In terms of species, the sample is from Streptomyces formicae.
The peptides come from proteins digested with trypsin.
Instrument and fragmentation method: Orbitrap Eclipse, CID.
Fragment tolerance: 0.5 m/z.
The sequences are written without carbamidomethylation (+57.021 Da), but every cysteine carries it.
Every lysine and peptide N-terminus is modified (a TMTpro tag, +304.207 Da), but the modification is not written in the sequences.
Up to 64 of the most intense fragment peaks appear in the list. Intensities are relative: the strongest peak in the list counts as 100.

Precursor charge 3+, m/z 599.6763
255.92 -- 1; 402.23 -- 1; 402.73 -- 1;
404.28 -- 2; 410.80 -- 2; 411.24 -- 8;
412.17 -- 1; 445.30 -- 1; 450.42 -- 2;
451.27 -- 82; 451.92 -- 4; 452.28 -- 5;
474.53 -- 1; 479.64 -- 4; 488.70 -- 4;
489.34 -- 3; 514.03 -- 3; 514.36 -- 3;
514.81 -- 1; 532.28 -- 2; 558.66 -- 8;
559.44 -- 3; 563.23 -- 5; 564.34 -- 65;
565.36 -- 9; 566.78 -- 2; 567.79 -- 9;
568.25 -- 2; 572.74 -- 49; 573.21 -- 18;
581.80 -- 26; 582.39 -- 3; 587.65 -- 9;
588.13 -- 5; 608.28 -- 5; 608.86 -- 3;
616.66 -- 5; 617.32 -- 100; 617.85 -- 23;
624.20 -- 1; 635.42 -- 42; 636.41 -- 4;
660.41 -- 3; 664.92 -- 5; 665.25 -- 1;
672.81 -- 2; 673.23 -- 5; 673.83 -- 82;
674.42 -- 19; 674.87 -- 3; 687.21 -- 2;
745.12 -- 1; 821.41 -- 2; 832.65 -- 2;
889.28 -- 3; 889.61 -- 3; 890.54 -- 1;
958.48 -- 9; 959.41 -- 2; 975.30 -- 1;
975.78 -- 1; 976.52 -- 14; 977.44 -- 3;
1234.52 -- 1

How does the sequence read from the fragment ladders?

The precursor, m/z 599.6763 with charge state 3+, has neutral mass 1796.007 Da.

y ladder, read from the C-terminal end, beginning with water plus a proton (19.018):
y1 451.27: +432.25 = K(+304.21)
y2 564.34: +113.07 = L/I
y3 635.42: +71.08 = A
y4 821.41: +185.99 = W
Mass difference, last y ion to MH+: 975.60 = a stretch that the mass alone does not identify

b ions in order from the N-terminus, measured from a proton (1.007):
b1 404.28: +403.27 = V with the terminal +304.21
b2 532.28: +128.00 = Q
b3 660.41: +128.13 = Q
b(n) 889.61: +229.20 = tentatively D + N, or Q + T, order unknown
b(n) 976.52: +86.91 = S

The steps fix VQQ[229.20 Da]SWALK, where a mass stands for residues that they leave open. L = Leu or Ile.

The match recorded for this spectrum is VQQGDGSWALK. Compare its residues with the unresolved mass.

GDG weighs 229.070, for the gap of 229.20.
Peptide mass: 1796.008 Da (calculated).

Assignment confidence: 0.99
Fragment matches: 451.27 [y1+], 564.34 [y2+], 635.42 [y3+], 821.41 [y4+], 411.24 [y4++], 404.28 [b1+], 532.28 [b2+], 660.41 [b3+], 889.61 [b6+], 976.52 [b7+], 488.70 [b7++], 581.80 [b8++], 673.83 [b10++], 514.36 [b2-H2O+], 958.48 [b7-H2O+], 572.74 [b8-H2O++], 608.28 [b9-H2O++], 664.92 [b10-H2O++], 617.32 [b9++ or y3-H2O+], 565.36 [y2+ 13C], 636.41 [y3+ 13C], 890.54 [b6+ 13C], 959.41 [b7-H2O+ 13C], 977.44 [b7+ 13C]